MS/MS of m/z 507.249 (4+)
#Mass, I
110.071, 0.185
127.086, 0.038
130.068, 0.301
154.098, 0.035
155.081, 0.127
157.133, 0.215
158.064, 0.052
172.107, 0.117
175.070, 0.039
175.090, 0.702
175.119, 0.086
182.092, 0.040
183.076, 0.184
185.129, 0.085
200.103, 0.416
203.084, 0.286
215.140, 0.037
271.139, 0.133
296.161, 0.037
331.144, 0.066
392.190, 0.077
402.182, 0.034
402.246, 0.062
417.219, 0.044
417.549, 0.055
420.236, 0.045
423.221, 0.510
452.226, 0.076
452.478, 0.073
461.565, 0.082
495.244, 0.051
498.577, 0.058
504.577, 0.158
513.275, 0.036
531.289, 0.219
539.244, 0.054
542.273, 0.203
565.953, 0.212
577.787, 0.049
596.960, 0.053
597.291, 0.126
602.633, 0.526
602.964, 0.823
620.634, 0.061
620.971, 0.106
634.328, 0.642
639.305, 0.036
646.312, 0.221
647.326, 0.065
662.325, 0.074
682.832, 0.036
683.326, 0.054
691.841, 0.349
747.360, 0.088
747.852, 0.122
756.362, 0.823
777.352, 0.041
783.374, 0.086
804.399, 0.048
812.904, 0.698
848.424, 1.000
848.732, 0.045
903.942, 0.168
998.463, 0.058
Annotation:
175.12,y1 +R
402.25,y3 +QV
531.29,y4 +E
646.31,y5 +D
783.37,y6 +H
392.19,y6++
998.46,y8 +SQ
577.79,y9++ +R
634.33,y10++ +L
423.22,y10+++
691.84,y11++ +D
461.57,y11+++
756.36,y12++ +E
504.58,y12+++
812.90,y13++ +L
542.27,y13+++
848.42,y14++ +A
565.95,y14+++
203.08,b2 +MA
331.14,b3 +Q
402.18,b4 +A
513.28,y4-H2O
682.83,y11-H2O++
683.33,y11-NH3++
747.36,y12-H2O++
747.85,y12-NH3++
804.40,y13-NH3++
903.94,y15-NH3++
175.09,a2
157.13,int(AL-CO)
172.11,int(AQ-CO)
185.13,int(AL)
200.10,int(AQ)
271.14,int(AQA)
110.07,immonium H
Assignment: MAQALEDLRSQHDEQVR
Match confidence: confident
Modifications: none
Elemental formula: C82H136N28O30S
Explained intensity: 72%
Backbone bonds with an ion: 13 of 16
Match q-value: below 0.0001
Taxon: Mus musculus
Precursor neutral mass: 2024.967 Da
Order not shown by the fragments: M1-A2, S10-Q11, Q15-V16

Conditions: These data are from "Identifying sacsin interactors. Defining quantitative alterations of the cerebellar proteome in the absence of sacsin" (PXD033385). The study covers Homo sapiens and Mus musculus. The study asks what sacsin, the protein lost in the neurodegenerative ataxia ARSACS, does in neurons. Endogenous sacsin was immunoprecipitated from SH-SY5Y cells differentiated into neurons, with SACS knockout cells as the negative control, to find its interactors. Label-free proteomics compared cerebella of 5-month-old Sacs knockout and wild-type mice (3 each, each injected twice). Experimental condition: strain: C57BL/6; material: cerebellum; genotype: wild type; extract: whole tissue lysate (8 M urea); method: Orbitrap Exploris 480. The protease used was trypsin. Method used for fragmentation: HCD.